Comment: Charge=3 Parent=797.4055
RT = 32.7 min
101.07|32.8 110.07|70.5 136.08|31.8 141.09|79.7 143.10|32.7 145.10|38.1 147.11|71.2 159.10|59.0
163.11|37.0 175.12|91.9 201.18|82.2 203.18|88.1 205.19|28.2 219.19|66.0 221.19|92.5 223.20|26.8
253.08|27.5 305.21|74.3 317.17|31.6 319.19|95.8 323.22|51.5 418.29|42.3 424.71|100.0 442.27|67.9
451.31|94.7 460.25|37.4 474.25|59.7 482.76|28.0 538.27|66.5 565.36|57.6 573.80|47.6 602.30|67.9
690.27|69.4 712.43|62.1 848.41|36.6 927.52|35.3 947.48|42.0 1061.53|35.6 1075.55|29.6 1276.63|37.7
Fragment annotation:
ion	m/z
Imm-Q	101.07
Imm-H	110.07
Imm-Y	136.08
b4²⁺	424.71
b1	442.27
y1	451.31
b5²⁺	474.25
b6²⁺	538.27
y2	565.36
b7²⁺	573.80
b8²⁺	602.30
y3	712.43
b4	848.41
y5	927.52
b5	947.48
b6	1075.55
Ranked matches:
1. [+304.2054]-HYENVQAGMESQFNK[+304.2054], near certain
Calculated monoisotopic mass: 2389.1946 Da
Mass error: +0.0 ppm
Intensity explained: 41%
Peptide ends: one end was not made by the enzyme
Order not fixed by the main ion series: Y2-N4, M9-E10, S11-Q12

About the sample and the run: Organism of origin: Penaeus vannamei. Sample conditions: material: hepatopancreas; treatment: white spot syndrome virus infection; time: 12 h post infection. The digestion used trypsin. The instrument in this experiment was Q Exactive HF.